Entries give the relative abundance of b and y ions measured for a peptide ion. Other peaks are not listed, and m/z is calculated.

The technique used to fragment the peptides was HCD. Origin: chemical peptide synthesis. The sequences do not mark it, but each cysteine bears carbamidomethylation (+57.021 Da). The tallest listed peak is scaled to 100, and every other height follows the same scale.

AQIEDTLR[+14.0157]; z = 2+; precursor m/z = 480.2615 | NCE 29
[189.135, 8] [y1],
[200.103, 69] [b2],
[302.219, 2] [y2],
[313.187, 4] [b3],
[380.714, 2] [y6 2+],
[403.266, 15] [y3],
[518.293, 21] [y4],
[647.336, 55] [y5],
[760.420, 100] [y6]

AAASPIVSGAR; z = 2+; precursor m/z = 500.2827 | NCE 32
[143.081, 41] [b2],
[175.119, 27] [y1],
[214.119, 20] [b3],
[301.151, 16] [b4],
[303.178, 4] [y3],
[350.211, 26] [y7 2+],
[390.210, 17] [y4],
[393.727, 4] [y8 2+],
[489.278, 32] [y5],
[602.362, 16] [y6],
[699.415, 100] [y7],
[786.447, 27] [y8],
[857.484, 22] [y9]

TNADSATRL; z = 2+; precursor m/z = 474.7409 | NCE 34
[132.102, 1] [y1],
[216.098, 63] [b2],
[287.135, 11] [b3],
[288.203, 4] [y2],
[389.251, 13] [y3],
[460.288, 24] [y4],
[547.320, 94] [y5],
[662.347, 65] [y6],
[733.384, 100] [y7],
[847.427, 11] [y8]

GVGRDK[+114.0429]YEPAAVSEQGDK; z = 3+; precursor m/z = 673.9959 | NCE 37
[147.113, 9] [y1],
[157.097, 9] [b2],
[262.140, 9] [y2],
[319.161, 27] [y3],
[364.196, 2] [b6 2+],
[370.220, 6] [b4],
[445.728, 4] [b7 2+],
[447.220, 34] [y4],
[485.247, 26] [b5],
[501.249, 19] [y10 2+],
[510.249, 5] [b8 2+],
[558.775, 4] [b9 2+],
[576.262, 24] [y5],
[594.294, 3] [b10 2+],
[629.812, 4] [b11 2+],
[663.294, 100] [y6],
[727.385, 17] [b6],
[762.363, 54] [y7],
[833.400, 79] [y8],
[890.448, 18] [b7],
[904.437, 49] [y9],
[932.445, 3] [y16 2+],
[1001.490, 68] [y10],
[1019.490, 72] [b8],
[1116.543, 2] [b9],
[1130.532, 3] [y11]

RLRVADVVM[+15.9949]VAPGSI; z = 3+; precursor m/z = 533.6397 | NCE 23
[132.102, 4] [y1],
[219.134, 4] [y2],
[373.208, 36] [y4],
[444.245, 1] [y5],
[528.803, 3] [b9 2+],
[578.337, 8] [b10 2+],
[613.856, 100] [b11 2+],
[690.893, 7] [b13 2+],
[734.409, 13] [b14 2+]

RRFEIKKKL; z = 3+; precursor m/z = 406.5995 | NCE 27
[132.102, 14] [y1],
[260.197, 18] [y2],
[295.164, 10] [b4 2+],
[388.292, 4] [y3],
[415.753, 22] [b6 2+],
[479.801, 100] [b7 2+],
[543.848, 47] [b8 2+],
[629.471, 2] [y5]

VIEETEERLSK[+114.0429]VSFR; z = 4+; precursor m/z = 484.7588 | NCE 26
[175.119, 6] [y1],
[213.160, 54] [b2],
[322.187, 8] [y2],
[342.202, 7] [b3],
[375.716, 8] [y5 2+],
[409.219, 81] [y3],
[419.233, 7] [y6 2+],
[471.245, 5] [b4],
[489.263, 14] [y11 3+],
[508.288, 51] [y4],
[532.278, 2] [y12 3+],
[550.285, 29] [b9 2+],
[553.825, 20] [y8 2+],
[575.292, 31] [y13 3+],
[593.801, 3] [b10 2+],
[612.987, 25] [y14 3+],
[618.346, 54] [y9 2+],
[682.868, 38] [y10 2+],
[733.392, 100] [y11 2+],
[750.426, 6] [y5],
[797.913, 65] [y12 2+],
[837.458, 8] [y6],
[862.434, 31] [y13 2+]

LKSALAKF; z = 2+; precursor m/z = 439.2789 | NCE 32
[166.086, 73] [y1],
[242.186, 27] [b2],
[294.181, 74] [y2],
[329.218, 10] [b3],
[365.218, 32] [y3],
[382.737, 26] [y7 2+],
[400.255, 9] [b4],
[478.302, 16] [y4],
[549.340, 14] [y5],
[584.377, 13] [b6],
[636.372, 100] [y6],
[764.466, 22] [y7]

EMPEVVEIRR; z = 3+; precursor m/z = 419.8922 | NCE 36
[175.119, 69] [y1],
[222.656, 40] [y3 2+],
[261.090, 1] [b2],
[287.177, 5] [y4 2+],
[331.220, 3] [y2],
[336.711, 20] [y5 2+],
[386.245, 79] [y6 2+],
[444.304, 13] [y3],
[450.767, 100] [y7 2+],
[499.293, 86] [y8 2+],
[573.347, 16] [y4],
[672.415, 19] [y5],
[771.484, 10] [y6],
[900.526, 8] [y7]